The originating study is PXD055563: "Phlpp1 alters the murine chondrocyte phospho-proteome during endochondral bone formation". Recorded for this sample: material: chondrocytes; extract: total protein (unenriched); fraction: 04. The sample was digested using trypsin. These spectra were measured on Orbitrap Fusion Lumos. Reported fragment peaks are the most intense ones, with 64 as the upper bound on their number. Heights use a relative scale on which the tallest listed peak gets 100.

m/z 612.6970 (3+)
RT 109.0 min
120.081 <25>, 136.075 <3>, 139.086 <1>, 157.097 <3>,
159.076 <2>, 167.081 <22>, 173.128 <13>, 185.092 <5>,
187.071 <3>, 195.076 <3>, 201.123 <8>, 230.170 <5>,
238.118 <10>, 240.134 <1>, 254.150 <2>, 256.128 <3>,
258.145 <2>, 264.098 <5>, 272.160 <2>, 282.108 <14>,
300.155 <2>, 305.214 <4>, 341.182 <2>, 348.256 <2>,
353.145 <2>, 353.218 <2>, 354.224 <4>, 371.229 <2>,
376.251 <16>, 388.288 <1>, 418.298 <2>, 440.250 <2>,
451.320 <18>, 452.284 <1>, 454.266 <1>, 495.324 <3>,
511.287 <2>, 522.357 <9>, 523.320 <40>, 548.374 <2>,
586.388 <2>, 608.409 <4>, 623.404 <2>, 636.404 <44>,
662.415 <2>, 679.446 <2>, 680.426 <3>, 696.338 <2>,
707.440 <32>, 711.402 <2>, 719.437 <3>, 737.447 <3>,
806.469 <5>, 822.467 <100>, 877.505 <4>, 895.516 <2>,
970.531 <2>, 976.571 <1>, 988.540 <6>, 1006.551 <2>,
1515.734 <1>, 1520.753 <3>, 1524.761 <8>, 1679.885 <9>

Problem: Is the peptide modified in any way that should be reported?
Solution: Yes. Modification entry: a TMTpro tag on K17.

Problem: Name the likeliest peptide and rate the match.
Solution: SLASLGLSLVASGGTAK[+304.2071] (firm)

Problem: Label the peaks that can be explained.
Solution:
* 173.128 = a2+
* 201.123 = b2+
* 254.150 = b3-H2O+
* 272.160 = b3+
* 305.214 = whole tag
* 341.182 = b4-H2O+
* 451.320 = y1+
* 454.266 = b5-H2O+
* 511.287 = b6-H2O+
* 522.357 = y2+
* 623.404 = y3+
* 662.415 = y4-H2O+
* 680.426 = y4+
* 711.402 = b8-H2O+
* 719.437 = y5-H2O+
* 737.447 = y5+
* 806.469 = y6-H2O+
* 877.505 = y7-H2O+
* 895.516 = y7+
* 976.571 = y8-H2O+

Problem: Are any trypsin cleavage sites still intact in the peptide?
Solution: Count: 0.